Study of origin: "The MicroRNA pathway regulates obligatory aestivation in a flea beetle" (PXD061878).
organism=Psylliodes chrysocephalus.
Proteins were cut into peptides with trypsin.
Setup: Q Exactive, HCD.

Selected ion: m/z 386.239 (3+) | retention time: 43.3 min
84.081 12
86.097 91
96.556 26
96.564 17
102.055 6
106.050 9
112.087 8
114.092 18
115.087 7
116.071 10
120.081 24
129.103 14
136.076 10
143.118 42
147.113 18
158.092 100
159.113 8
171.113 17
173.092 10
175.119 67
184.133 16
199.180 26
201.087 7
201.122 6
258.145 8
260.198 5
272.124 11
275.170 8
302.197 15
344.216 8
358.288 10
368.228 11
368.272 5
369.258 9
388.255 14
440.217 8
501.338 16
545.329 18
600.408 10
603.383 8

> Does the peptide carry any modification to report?
Modifications to report: none.

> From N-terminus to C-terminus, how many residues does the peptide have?
Its length is 11 residues.

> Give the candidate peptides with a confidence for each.
AEAVVSVILQK (90%)

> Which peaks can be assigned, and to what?
- 84.081: K-NH3 immonium
- 86.097: L/I immonium
- 102.055: E immonium
- 129.103: y1-H2O
- 147.113: y1
- 173.092: a2
- 201.087: b2
- 258.145: y2-NH3
- 272.124: b3
- 275.170: y2
- 388.255: y3
- 501.338: y4
- 600.408: y5